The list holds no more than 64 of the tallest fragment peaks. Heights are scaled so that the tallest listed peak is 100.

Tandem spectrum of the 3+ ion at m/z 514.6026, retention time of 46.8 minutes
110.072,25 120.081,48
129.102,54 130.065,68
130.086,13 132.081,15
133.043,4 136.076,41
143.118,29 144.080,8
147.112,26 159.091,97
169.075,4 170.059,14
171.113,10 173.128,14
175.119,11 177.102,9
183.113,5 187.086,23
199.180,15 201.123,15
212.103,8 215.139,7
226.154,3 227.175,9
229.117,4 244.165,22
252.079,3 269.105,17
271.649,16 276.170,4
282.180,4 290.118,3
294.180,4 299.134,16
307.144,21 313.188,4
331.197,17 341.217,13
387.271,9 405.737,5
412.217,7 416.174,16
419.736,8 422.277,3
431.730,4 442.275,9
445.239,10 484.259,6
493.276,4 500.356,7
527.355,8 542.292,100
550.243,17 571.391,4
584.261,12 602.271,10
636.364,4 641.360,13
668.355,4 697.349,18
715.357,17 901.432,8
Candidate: MHFVSLWVPNSPK (99%)
PTMs: none | Elemental formula: C73H108N18O17S | Share of listed intensity explained: 59% | Bond coverage: 10 of 12 | Source protein: Nuclease and tudor domain-containing protein (TGGT1_238050, S7URW3) | Location: 512-524 | Protein's organism: Toxoplasma gondii | Precursor neutral mass: 1540.786 Da | Order not shown by the fragments: M1-H2, V4-S5
Assignments: 147.112 y1 | 244.165 y2 | 331.197 y3 | 445.239 y4 | 542.292 y5 | 271.649 y5++ | 641.360 y6 | 269.105 b2 | 416.174 b3 | 602.271 b5 | 715.357 b6 | 901.432 b7 | 129.102 y1-H2O | 130.086 y1-NH3 | 226.154 y2-H2O | 313.188 y3-H2O | 584.261 b5-H2O | 697.349 b6-H2O | 173.128 internal SL-CO | 183.113 internal SL-H2O | 201.123 internal SL | 212.103 internal PN | 299.134 internal PNS | 110.072 imm H | 120.081 imm F | 159.091 imm W

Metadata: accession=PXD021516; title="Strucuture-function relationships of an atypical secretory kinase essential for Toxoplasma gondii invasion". Species: Toxoplasma gondii GT1. The peptides result from digestion with trypsin. The instrument used was Q Exactive Plus.